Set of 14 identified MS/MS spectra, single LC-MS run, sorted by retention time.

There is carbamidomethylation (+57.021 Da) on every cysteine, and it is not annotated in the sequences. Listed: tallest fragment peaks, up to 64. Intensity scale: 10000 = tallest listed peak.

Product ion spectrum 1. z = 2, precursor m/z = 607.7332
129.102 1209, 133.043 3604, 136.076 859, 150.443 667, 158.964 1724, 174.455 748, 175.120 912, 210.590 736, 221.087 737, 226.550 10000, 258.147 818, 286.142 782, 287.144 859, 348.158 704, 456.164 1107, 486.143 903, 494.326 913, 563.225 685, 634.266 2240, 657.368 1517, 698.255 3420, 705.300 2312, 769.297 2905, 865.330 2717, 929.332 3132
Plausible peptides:
1. DGLCASCM[+15.9949]ER	90%
Ions assigned:
immonium C(cam): 133.043
y1: 175.120
a3: 258.147
b3: 286.142
y7-H2O++: 456.164
y5-CH4SO: 634.266
y5: 698.255
y6-CH4SO: 705.300
y6: 769.297
y7-CH4SO: 865.330
y7: 929.332

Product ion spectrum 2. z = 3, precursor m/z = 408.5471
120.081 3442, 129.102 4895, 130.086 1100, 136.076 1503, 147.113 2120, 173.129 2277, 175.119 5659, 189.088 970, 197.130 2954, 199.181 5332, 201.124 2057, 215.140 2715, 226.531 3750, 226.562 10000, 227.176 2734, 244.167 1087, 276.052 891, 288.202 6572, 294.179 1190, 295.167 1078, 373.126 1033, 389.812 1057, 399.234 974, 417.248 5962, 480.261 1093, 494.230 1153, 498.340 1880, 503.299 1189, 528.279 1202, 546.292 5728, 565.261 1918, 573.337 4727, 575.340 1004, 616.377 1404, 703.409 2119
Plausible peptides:
1. KYSDALEELR	99%
Ions assigned:
immonium Y: 136.076
y1: 175.119
y2: 288.202
y3-H2O: 399.234
y3: 417.248
b4: 494.230
y4-H2O: 528.279
y4: 546.292
b5: 565.261

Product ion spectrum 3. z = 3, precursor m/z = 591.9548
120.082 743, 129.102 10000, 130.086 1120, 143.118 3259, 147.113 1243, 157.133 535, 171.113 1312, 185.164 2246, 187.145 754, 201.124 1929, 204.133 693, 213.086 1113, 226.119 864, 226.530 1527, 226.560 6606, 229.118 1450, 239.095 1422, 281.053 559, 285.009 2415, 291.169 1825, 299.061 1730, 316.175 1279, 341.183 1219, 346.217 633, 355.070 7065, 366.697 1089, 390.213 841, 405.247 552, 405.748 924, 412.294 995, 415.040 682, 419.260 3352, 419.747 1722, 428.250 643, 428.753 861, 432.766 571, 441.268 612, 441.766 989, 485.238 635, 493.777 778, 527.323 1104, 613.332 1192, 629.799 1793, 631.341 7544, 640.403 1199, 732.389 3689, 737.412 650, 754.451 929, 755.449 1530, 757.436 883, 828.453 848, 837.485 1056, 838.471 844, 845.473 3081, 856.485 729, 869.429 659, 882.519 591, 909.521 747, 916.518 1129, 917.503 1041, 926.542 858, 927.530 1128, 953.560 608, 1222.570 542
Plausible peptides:
1. VLSTDPDLTM[+15.9949]SAHWGK	90%
Ions assigned:
y1-H2O: 129.102
y1-NH3: 130.086
y1: 147.113
a2: 185.164
y2: 204.133
y3: 390.213
y11++: 629.799
y8-CH4SO: 869.429
Looks chimeric with: GLKLDLNTALTPDKGSK (3+), giving b2 171.113, y3 291.169, b4 412.294, y4 419.260, b5 527.323, y6 631.341, b6 640.403, y7 732.389, b7 754.451, y8 845.473

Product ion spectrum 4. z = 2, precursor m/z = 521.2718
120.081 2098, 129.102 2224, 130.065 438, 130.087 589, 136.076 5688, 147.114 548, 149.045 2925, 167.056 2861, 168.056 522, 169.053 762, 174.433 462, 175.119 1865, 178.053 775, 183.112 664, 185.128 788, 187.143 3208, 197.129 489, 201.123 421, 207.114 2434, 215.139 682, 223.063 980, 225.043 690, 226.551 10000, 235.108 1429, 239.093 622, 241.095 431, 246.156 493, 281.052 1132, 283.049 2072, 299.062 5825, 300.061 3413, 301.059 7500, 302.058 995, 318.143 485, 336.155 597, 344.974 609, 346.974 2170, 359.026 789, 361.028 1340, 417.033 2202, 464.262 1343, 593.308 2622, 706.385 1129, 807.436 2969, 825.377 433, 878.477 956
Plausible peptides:
1. YATIEAFAR	99%
Ions assigned:
immonium F: 120.081
immonium Y: 136.076
y1: 175.119
a2: 207.114
b2: 235.108
y2: 246.156
b3-H2O: 318.143
b3: 336.155
y4: 464.262
y5: 593.308
y6: 706.385
y7: 807.436
y8: 878.477

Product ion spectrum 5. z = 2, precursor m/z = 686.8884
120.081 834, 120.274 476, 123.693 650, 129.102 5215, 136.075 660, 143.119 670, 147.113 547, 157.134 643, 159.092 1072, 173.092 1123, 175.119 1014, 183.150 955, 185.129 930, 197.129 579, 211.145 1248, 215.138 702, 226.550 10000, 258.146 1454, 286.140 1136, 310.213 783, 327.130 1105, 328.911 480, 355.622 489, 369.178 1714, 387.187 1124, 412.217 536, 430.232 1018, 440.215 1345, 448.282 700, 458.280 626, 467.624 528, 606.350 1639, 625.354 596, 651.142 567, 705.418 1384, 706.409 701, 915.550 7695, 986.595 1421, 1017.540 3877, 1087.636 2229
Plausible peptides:
1. DGITAPIVGTTSLK	99%
Ions assigned:
y1-H2O: 129.102
y1: 147.113
a3: 258.146
b3: 286.140
internal PIV: 310.213
b4-H2O: 369.178
b4: 387.187
b5-H2O: 440.215
y4: 448.282
y9++: 458.280
y6: 606.350
y7: 705.418
y9: 915.550
y10: 986.595
y11: 1087.636

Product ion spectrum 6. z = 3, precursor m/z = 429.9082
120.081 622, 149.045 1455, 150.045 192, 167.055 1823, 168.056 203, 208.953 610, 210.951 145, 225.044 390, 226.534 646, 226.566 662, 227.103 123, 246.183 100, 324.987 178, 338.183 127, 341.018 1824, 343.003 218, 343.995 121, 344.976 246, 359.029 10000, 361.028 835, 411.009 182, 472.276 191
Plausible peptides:
1. SIHFLAFPEVK	90%
Ions assigned:
immonium F: 120.081
y2: 246.183
b3: 338.183
y4: 472.276

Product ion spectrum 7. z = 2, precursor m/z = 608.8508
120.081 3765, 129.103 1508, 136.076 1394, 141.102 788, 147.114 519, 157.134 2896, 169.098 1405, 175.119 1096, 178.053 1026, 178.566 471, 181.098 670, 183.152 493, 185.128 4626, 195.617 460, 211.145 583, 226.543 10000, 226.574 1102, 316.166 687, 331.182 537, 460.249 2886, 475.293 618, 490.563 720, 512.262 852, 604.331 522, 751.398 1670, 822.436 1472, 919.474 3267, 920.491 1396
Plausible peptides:
1. ALLPAFETNLK	99%
Ions assigned:
immonium F: 120.081
y1-H2O: 129.103
internal PA-CO: 141.102
y1: 147.114
a2: 157.134
internal PA: 169.098
b2: 185.128
internal LP: 211.145
internal PAF: 316.166
y8++: 460.249
y4: 475.293
y5: 604.331
y6: 751.398
y7: 822.436

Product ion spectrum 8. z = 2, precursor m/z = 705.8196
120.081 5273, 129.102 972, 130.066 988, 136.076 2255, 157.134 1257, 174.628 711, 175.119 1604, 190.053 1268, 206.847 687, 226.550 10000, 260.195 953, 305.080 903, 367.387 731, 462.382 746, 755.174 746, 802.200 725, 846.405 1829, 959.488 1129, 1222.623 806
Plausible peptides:
1. [+42.0106]-M[+15.9949]DFLLNQSNDR	99%
Ions assigned:
immonium F: 120.081
y1: 175.119
b1: 190.053
b2: 305.080
y7: 846.405
y8: 959.488

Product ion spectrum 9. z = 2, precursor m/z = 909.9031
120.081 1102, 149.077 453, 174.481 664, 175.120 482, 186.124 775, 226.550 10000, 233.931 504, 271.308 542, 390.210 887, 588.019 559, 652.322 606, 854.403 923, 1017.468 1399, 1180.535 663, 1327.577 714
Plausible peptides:
1. QFTDFYYTTFDTNR	90%
Ions assigned:
immonium F: 120.081
y1: 175.120
y3: 390.210
y7: 854.403
y8: 1017.468
y9: 1180.535
y10: 1327.577

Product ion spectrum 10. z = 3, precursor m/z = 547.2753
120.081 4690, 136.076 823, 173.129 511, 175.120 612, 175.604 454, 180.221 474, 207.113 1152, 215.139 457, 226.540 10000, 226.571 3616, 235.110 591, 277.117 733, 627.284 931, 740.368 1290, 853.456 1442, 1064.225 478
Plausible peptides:
1. FSFEYIIIDEAHR	90%
Ions assigned:
immonium F: 120.081
immonium Y: 136.076
y1: 175.120
a2: 207.113
b2: 235.110
internal FE: 277.117
y5: 627.284
y6: 740.368
y7: 853.456

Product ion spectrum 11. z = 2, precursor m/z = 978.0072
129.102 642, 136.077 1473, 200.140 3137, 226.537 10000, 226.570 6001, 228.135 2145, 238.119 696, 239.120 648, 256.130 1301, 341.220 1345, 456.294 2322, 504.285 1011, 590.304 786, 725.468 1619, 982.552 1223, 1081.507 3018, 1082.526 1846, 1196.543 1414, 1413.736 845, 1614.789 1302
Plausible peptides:
1. NIISDDDSLQEGVLPALR	90%
Ions assigned:
a2: 200.140
b2: 228.135
b3: 341.220
y4: 456.294
y7: 725.468
y15: 1614.789

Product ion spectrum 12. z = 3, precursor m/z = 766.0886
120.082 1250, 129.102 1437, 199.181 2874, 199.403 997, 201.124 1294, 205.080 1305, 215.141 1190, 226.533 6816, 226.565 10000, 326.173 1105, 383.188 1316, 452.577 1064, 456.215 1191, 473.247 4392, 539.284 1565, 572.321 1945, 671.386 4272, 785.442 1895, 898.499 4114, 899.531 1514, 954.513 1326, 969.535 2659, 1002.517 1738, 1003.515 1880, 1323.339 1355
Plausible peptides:
1. ILGDSSLVLTEQAAGGIVVPGSGR	90%
Ions assigned:
a2: 199.181
y5-NH3: 456.215
y5: 473.247
y6: 572.321
y7: 671.386
b8: 785.442
y10: 898.499
y11: 969.535

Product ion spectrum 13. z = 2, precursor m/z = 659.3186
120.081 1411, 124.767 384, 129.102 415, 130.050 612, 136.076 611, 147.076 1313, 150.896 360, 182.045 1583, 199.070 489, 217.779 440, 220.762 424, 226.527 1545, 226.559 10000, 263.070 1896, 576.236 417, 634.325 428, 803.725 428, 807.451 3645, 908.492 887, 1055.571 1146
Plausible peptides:
1. DM[+15.9949]FTPLFFGAR	90%
Ions assigned:
immonium F: 120.081
b2-CH4SO: 199.070
b2: 263.070
y7: 807.451
y8: 908.492
y9: 1055.571

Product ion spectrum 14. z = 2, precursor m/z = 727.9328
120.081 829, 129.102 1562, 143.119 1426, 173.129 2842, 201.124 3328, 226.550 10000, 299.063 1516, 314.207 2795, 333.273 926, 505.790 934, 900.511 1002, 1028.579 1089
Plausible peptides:
1. TVLIQELINNVAK	90%
Ions assigned:
y1-H2O: 129.102
a2: 173.129
b2: 201.124
b3: 314.207
y9-H2O++: 505.790
y8: 900.511
y9: 1028.579

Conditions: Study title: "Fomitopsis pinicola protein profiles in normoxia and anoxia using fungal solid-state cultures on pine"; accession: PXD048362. This sample is of Fomitopsis pinicola origin. Proteins run briefly into SDS-PAGE, excised as a single band, trypsin digested; peptides analysed by LC-MS/MS on an Orbitrap (Q-Exactive HF / Exploris 480). Digestion protease: trypsin. Spectrometer: Orbitrap Exploris 480.